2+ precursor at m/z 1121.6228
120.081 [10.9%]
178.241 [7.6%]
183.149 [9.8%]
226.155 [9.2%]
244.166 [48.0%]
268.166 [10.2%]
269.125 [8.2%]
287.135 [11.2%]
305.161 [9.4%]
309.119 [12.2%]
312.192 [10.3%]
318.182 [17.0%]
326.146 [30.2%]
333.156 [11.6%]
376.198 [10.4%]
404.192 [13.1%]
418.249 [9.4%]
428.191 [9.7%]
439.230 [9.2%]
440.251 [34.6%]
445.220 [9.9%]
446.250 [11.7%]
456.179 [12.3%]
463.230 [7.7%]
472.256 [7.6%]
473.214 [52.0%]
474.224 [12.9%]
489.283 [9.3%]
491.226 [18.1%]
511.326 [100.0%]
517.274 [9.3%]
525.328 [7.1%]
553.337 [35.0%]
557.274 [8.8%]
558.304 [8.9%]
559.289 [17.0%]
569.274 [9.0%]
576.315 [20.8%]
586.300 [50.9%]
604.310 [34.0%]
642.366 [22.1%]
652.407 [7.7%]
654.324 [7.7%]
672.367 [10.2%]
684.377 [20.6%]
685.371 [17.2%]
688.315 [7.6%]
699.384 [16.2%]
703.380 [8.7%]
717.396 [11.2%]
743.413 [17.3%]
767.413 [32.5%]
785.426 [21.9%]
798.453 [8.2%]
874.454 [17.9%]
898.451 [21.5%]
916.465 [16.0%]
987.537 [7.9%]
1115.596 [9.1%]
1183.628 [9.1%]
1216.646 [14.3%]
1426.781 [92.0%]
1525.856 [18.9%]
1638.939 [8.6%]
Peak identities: 244.166 [y2 +PK], 511.326 [y5 +PGL], 642.366 [y6 +M], 743.413 [y7 +T], 874.454 [y8 +M], 987.537 [y9 +I], 1115.596 [y11 +GA], 558.304 [y11++], 1216.646 [y12 +T], 1426.781 [y14 +PI], 1525.856 [y15 +V], 1638.939 [y16 +I], 604.310 [b7], 717.396 [b8 +I], 226.155 [y2-H2O], 439.230 [b6-H2O], 586.300 [b7-H2O], 699.384 [b8-H2O], 798.453 [b9-H2O], 576.315 [a7], 268.166 [internal PGL], 287.135 [internal SAGA], 312.192 [internal PIT], 318.182 [internal GFI], 333.156 [internal GAGF], 440.251 [internal PITGA], 553.337 [internal PITGAI], 120.081 [imm(F)]
Proposed peptide: LSAGAGFIVPITGAIMTMPGLPK
P(correct): 99%
Not ruled out: -
Modifications: none
Molecular formula: C103H172N24O27S2
Calculated monoisotopic mass: 2241.2265 Da
Cleavages seen: 11 of 22
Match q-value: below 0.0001
Measured neutral mass: 2241.231 Da
Order not fixed by the main ion series: L1-F7, P10-I11, G13-A14, P19-L21, P22-K23

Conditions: The material is from Moorella thermoacetica ATCC 39073. Experimental condition: strain: ATCC 39073. For digestion, trypsin was used. These are HCD spectra acquired on Orbitrap Fusion Lumos.